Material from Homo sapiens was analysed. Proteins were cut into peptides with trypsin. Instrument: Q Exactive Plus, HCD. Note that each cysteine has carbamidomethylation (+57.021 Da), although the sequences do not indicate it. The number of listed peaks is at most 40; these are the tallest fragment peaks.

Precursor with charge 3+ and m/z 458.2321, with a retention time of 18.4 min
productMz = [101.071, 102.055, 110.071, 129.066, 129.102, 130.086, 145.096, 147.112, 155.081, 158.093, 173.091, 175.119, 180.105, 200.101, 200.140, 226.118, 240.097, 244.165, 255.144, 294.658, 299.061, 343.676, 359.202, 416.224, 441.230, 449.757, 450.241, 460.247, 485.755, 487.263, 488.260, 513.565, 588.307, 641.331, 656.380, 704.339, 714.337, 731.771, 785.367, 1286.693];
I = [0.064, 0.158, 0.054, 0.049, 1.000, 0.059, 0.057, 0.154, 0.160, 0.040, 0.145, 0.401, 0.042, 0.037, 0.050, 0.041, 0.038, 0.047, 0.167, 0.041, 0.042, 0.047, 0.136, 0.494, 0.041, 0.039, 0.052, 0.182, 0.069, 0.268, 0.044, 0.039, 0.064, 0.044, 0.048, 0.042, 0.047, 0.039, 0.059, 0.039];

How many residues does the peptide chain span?
The peptide is 15 residues long.

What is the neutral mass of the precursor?
1371.674 Da, obtained as 3 × (m/z − 1.00728).

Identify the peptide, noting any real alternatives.
AKEAEGGAATAGPSR, probability 98%

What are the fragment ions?
- 102.055: immonium E
- 158.093: y1-NH3
- 175.119: y1
- 180.105: y3^2
- 200.101: y4-NH3^2
- 200.140: b2
- 226.118: internal AGP
- 294.658: y6^2
- 359.202: y3
- 416.224: y4
- 487.263: y5
- 588.307: y6
- 641.331: y7-H2O
- 714.337: b8
- 785.367: b9

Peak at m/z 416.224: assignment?
m/z 416.224: y4, the last 4 residues (GPSR), charge 1+.

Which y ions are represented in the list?
y1, y3, y4, y5 and y6.

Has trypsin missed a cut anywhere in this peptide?
1, on the C-terminal side of K2.

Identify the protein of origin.
Vacuolar protein sorting-associated protein 18 homolog (VPS18, Q9P253), residues 915 to 929.